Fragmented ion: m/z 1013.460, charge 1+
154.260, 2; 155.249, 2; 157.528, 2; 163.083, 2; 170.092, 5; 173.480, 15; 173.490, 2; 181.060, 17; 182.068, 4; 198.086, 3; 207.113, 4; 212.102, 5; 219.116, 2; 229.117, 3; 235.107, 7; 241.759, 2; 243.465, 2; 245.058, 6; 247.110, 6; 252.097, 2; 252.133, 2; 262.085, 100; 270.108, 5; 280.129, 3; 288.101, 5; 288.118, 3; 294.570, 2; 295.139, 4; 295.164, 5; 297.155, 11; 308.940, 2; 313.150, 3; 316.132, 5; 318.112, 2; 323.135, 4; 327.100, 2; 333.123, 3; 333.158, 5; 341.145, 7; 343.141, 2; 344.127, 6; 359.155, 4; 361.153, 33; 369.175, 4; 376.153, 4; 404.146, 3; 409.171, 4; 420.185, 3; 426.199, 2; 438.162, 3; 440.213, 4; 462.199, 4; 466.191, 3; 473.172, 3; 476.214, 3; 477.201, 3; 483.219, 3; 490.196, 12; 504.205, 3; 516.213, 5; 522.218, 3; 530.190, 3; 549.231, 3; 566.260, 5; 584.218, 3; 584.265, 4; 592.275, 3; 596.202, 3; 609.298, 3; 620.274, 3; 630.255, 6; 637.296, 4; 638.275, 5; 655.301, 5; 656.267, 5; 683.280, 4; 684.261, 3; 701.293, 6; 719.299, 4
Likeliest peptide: NM[+15.9949]VEGTAYL [99%]
PTMs: oxidation on M2
Protein: Alpha-methylacyl-CoA racemase (AMACR, Q9UHK6)
Protein's organism: Homo sapiens
Neutral mass: 1012.453 Da
Identified fragments: b_2-CH4SO 198.09; b_2 262.09; EGT-H2O internal 270.11; EGT internal 288.12; y_2 295.16; b_3-CH4SO 297.16; a_3 333.16; EGTA internal 359.16; b_3 361.15; M[+15.9949]VE internal 376.15; b_4-CH4SO 426.20; a_4 462.20; b_4-NH3 473.17; b_5-CH4SO 483.22; b_4 490.20; b_5-NH3 530.19; b_6-CH4SO 584.27; b_6-H2O 630.26; b_7-CH4SO 655.30; b_7-H2O 701.29; b_7 719.30

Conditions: The sample material stems from Homo sapiens. Sample details: run type: fraction series; strain: SK-N-MC expressing HLA-A*02:01; material: cells; health: Ewing sarcoma; treatment: untreated; extract: HLA class I peptides (bb7.2 immunoprecipitation); fraction: 9. No protease digestion was performed before the peptides were measured. Spectrometer: Orbitrap Fusion.